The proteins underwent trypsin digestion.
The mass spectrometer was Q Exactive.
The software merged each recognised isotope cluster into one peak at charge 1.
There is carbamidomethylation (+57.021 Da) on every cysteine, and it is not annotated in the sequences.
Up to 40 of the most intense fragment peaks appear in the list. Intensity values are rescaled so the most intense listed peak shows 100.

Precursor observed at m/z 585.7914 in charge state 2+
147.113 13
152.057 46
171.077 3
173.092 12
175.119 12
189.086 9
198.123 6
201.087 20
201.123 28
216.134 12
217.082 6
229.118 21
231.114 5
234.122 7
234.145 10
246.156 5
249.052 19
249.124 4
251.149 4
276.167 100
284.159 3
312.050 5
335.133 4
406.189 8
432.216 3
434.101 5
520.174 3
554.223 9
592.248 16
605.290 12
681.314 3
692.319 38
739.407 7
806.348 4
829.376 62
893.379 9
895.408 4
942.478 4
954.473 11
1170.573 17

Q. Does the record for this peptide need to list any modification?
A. Negative.

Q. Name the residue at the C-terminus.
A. That is arginine (R).

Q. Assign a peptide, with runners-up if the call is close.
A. DIIHSDVDTR
How sure: 99%

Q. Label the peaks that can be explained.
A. 175.119 = y1, 189.086 = int DT-CO, 201.123 = a2, 217.082 = int DT, 229.118 = b2, 251.149 = int IH, 276.167 = y2, 406.189 = y7-H2O(2+), 605.290 = y5, 681.314 = b6, 692.319 = y6, 829.376 = y7, 895.408 = b8, 942.478 = y8, 1170.573 = precursor

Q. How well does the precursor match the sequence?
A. From the calculated m/z, 585.7911, an error of +0.5 ppm follows.

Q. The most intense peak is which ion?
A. m/z 276.167 is identified as y2, representing the last 2 residues (TR), charge 1+.

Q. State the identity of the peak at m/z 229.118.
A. The ion b2 gives the peak at m/z 229.118; it corresponds to the first 2 residues (DI), charge 1+.

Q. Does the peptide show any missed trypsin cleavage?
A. No missed cleavages.